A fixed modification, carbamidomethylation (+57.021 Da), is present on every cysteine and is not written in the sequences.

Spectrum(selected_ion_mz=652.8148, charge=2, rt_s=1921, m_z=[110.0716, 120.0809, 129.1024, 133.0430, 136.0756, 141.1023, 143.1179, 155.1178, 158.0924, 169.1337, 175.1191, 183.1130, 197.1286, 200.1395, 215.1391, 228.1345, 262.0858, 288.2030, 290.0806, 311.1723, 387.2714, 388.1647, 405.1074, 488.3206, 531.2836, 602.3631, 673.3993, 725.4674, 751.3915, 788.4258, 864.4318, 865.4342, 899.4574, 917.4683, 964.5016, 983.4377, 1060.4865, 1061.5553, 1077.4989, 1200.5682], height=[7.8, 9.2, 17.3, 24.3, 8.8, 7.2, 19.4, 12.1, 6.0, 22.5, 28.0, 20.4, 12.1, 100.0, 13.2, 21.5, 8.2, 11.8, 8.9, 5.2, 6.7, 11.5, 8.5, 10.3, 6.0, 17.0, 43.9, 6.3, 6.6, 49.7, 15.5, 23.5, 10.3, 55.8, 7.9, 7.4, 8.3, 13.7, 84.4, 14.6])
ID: NLCEDANTVLR
Probability: 0.99
Molecular formula: C52H89N17O20S
Error: -3.1 ppm
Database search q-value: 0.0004
Observed mass: 1303.615 Da
Peak assignments: {"imm. C(cam)": 133.0430, "y1-NH3": 158.0924, "y1": 175.1191, "a2": 200.1395, "b2": 228.1345, "int(CE-CO)": 262.0858, "y2": 288.2030, "int(CE)": 290.0806, "y3": 387.2714, "b3": 388.1647, "int(CED)": 405.1074, "y4": 488.3206, "y5": 602.3631, "y6": 673.3993, "y7": 788.4258, "y8-H2O": 899.4574, "y8": 917.4683, "y9": 1077.4989}

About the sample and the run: Sample source (organism): Equus caballus. Experimental condition: material: embryo (conceptus). Enzymatic digestion was performed using trypsin. Mass spectrometer Q Exactive HF, fragmentation HCD.